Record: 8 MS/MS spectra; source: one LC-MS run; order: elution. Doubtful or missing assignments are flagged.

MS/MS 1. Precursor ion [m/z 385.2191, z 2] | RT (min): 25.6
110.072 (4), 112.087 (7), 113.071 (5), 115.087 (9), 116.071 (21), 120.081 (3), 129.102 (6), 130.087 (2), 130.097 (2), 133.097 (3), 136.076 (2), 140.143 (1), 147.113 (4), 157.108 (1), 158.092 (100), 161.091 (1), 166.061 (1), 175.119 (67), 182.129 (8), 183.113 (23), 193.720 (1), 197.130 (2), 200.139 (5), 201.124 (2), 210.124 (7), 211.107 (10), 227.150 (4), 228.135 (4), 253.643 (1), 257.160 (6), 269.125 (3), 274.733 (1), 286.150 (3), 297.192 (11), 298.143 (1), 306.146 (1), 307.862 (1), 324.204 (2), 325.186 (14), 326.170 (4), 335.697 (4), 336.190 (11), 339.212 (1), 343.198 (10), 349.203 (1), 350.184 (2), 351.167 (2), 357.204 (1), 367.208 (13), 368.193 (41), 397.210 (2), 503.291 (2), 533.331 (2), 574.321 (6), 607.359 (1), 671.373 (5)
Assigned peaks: none made
Assignment: none found

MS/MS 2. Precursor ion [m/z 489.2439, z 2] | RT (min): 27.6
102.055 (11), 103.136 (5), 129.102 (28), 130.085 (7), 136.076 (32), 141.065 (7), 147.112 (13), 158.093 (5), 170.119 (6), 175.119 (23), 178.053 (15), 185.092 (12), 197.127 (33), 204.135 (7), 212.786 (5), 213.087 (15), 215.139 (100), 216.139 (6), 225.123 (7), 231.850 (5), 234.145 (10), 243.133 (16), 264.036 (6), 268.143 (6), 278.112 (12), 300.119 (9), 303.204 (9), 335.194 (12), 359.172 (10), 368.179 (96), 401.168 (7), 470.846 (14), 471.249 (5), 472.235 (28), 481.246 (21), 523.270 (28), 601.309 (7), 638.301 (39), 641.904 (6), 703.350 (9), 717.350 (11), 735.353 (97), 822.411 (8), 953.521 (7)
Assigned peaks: 147.112 (y1 +K) | 234.145 (y2 +S) | 335.194 (y3 +T) | 523.270 (y5 +ST) | 638.301 (y6 +D) | 735.353 (y7 +P) | 368.179 (y7++) | 243.133 (b2 +EL) | 129.102 (y1-H2O) | 130.085 (y1-NH3) | 717.350 (y7-H2O) | 359.172 (y7-H2O++) | 225.123 (b2-H2O) | 102.055 (a1) | 215.139 (a2) | 185.092 (int. PD-CO) | 213.087 (int. PD) | 300.119 (int. PDS) | 401.168 (int. PDST)
Assignment: ELPDSTTSK
Probability correct: 95%
Lower-ranked matches: none in contention
Modifications: none; Error: +2.0 ppm

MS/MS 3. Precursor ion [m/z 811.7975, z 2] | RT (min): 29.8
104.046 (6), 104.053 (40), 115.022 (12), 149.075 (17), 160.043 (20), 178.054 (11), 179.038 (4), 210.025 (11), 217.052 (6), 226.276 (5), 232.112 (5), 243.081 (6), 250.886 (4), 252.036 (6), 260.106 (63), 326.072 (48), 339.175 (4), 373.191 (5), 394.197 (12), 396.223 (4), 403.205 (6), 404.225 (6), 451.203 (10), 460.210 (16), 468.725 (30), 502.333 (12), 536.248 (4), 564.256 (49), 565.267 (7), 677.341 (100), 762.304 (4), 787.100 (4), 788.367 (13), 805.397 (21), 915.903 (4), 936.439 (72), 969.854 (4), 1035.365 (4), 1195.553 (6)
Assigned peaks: none made
Assignment: none found

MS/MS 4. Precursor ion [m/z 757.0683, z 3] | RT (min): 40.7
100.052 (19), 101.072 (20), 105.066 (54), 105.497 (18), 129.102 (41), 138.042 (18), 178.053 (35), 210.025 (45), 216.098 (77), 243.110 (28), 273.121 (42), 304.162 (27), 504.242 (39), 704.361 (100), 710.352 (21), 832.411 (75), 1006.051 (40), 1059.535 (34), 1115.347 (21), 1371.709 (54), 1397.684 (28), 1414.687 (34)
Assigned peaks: none made
Assignment: no confident match

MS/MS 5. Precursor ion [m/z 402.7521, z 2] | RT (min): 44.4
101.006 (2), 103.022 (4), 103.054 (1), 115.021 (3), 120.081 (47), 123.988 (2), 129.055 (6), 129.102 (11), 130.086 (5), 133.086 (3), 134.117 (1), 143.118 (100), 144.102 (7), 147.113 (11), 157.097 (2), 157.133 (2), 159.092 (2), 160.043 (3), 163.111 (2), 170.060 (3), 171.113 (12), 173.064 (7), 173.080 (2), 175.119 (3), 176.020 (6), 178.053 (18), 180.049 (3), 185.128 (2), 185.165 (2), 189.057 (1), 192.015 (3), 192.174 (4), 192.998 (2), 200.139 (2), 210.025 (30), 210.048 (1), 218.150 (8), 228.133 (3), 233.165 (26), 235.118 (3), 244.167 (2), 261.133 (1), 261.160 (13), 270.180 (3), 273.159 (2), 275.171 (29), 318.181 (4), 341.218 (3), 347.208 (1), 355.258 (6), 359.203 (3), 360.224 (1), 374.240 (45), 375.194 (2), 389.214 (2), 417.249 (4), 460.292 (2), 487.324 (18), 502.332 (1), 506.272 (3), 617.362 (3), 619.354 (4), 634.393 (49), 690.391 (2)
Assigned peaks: 147.113 (y1 +K) | 218.150 (y2 +A) | 275.171 (y3 +G) | 374.240 (y4 +V) | 487.324 (y5 +I) | 244.167 (y5++) | 634.393 (y6 +F) | 171.113 (b2 +GI) | 318.181 (b3 +F) | 129.102 (y1-H2O) | 130.086 (y1-NH3) | 200.139 (y2-H2O) | 617.362 (y6-NH3) | 143.118 (a2) | 157.097 (int. VG) | 228.133 (int. VGA) | 233.165 (int. IF-CO) | 261.160 (int. IF) | 270.180 (int. IVG) | 341.218 (int. IVGA) | 417.249 (int. FIVG) | 120.081 (immonium F)
Assignment: GIFIVGAK
Probability correct: 95%
Lower-ranked matches: none in contention
Modifications: none; Error: -1.1 ppm

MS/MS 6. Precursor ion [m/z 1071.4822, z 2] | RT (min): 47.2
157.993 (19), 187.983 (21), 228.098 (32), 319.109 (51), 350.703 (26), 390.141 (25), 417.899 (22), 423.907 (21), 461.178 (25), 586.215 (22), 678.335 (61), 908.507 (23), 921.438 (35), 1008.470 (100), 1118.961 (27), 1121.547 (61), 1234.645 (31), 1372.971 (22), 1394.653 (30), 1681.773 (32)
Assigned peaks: none made
Assignment: unidentified

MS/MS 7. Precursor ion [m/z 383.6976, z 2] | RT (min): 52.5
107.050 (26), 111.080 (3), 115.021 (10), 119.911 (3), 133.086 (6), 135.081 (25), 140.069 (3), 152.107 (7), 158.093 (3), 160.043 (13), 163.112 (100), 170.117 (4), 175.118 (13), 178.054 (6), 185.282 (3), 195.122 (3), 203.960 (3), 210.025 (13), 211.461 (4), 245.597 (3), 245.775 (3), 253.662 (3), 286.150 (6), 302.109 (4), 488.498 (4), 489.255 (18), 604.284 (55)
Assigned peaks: none made
Assignment: unidentified

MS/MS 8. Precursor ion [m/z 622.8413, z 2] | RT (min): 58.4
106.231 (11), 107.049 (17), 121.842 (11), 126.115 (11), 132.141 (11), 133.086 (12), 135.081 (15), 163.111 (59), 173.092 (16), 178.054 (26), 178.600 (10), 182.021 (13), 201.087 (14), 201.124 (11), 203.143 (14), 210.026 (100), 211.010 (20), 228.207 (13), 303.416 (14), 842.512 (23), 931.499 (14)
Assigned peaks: none made
Assignment: no confident match

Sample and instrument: The sample was digested using trypsin. These are HCD spectra acquired on Q Exactive.